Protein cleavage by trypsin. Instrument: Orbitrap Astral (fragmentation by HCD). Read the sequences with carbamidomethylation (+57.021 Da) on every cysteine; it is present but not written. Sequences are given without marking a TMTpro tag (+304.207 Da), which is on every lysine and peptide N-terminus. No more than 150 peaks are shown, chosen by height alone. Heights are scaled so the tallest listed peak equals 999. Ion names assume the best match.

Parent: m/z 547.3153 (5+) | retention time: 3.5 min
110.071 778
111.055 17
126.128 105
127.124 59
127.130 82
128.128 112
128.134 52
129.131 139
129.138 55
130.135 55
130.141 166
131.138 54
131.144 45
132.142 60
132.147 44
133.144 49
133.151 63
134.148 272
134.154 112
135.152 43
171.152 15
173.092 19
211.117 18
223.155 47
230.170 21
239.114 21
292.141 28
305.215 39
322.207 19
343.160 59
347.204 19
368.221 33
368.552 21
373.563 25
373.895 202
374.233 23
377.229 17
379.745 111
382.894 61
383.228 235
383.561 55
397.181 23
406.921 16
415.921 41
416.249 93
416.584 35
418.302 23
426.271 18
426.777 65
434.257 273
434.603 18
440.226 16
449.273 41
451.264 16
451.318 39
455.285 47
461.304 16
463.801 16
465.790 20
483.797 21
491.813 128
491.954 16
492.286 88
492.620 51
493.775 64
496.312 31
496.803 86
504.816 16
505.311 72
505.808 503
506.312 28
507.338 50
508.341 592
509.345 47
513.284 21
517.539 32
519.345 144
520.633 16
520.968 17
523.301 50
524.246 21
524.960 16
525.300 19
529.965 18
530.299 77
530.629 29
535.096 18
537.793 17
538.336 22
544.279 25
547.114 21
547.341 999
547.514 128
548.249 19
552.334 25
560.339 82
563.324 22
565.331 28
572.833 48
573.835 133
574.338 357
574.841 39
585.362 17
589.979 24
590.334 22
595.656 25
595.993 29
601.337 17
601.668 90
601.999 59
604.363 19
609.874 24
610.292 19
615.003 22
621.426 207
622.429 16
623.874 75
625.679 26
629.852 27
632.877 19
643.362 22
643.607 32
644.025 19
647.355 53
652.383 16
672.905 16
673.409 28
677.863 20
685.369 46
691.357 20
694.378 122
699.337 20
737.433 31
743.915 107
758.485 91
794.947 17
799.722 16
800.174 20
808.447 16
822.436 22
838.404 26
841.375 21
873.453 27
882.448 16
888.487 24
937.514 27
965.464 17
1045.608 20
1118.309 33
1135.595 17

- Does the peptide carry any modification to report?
  The answer is no.

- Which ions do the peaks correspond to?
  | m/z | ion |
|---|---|
| 110.07 | immonium H |
| 126.13 | reporter |
| 127.12 | reporter |
| 127.13 | reporter |
| 128.13 | reporter |
| 128.13 | reporter |
| 129.13 | reporter |
| 129.14 | reporter |
| 130.14 | reporter |
| 130.14 | reporter |
| 131.14 | reporter |
| 131.14 | reporter |
| 132.14 | reporter |
| 132.15 | reporter |
| 133.14 | reporter |
| 133.15 | reporter |
| 134.15 | reporter |
| 134.15 | reporter |
| 135.15 | reporter |
| 173.09 | int AT |
| 211.12 | int TH-28 |
| 239.11 | int TH |
| 305.22 | cleaved tag |
| 343.16 | int VEN |
| 379.75 | y4^2 |
| 383.23 | b5^3 |
| 383.56 | b5^3+i |
| 416.25 | b6^3 |
| 416.58 | b6^3+i |
| 426.78 | b2^2 |
| 449.27 | b7^3 |
| 451.32 | y1 |
| 455.29 | b3^2 |
| 465.79 | y6^2 |
| 492.29 | b8^3 |
| 492.62 | b8^3+i |
| 496.80 | b4-18^2 |
| 505.81 | b4^2 |
| 506.31 | b4^2+i |
| 508.34 | y2 |
| 509.35 | y2+i |
| 523.30 | y7^2 |
| 530.30 | b9^3 |
| 530.63 | b9^3+i |
| 563.32 | b10^3 |
| 565.33 | b5-18^2 |
| 572.83 | y8^2 |
| 574.34 | b5^2 |
| 574.84 | b5^2+i |
| 601.67 | b11^3 |
| 602.00 | b11^3+i |
| 621.43 | y3 |
| 622.43 | y3+i |
| 623.87 | b6^2 |
| 629.85 | y9^2 |
| 673.41 | b7^2 |
| 685.37 | y10-18^2 |
| 694.38 | y10^2 |
| 743.92 | y11^2 |
| 758.49 | y4 |
| 794.95 | b9^2 |
| 937.51 | b12^2 |
| 1045.61 | y7 |

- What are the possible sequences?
  - KDGTHVVENVDATHIGK (prob. 99%)